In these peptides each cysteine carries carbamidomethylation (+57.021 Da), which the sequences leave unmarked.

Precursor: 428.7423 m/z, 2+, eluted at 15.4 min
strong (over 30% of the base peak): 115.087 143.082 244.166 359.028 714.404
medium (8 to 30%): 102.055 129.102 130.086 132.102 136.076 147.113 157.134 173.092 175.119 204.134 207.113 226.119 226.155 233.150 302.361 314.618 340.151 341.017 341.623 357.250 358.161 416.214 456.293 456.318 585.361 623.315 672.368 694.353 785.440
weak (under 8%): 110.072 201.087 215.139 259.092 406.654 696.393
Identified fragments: 147.113 is y(1) +K | 244.166 is y(2) +P | 357.250 is y(3) +L | 456.318 is y(4) +V | 585.361 is y(5) +E | 714.404 is y(6) +Q[Deamidated] | 785.440 is y(7) +A | 143.082 is b(2) +AA | 129.102 is y(1)-H2O | 130.086 is y(1)-NH3 | 226.155 is y(2)-H2O | 696.393 is y(6)-H2O | 115.087 is a(2) | 173.092 is AQ[Deamidated]-CO internal | 201.087 is AQ[Deamidated] internal | 259.092 is Q[Deamidated]E internal | 340.151 is Q[Deamidated]EV-H2O internal | 358.161 is Q[Deamidated]EV internal | 102.055 is Imm-E
Peptide: AAQ[Deamidated]EVLPK - confident, 99%
Error: -0.2 ppm
Matched intensity: 62%
Backbone bonds with an ion: 7 of 7
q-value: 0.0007
Order not fixed by the main ion series: none

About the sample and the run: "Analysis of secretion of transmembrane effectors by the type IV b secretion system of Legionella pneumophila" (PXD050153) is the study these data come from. The sample is from Legionella pneumophila. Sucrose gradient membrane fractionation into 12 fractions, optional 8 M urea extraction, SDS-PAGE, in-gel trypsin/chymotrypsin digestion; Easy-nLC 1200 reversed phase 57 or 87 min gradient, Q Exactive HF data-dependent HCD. Digestion of the proteins employed trypsin. The fragmentation method was HCD.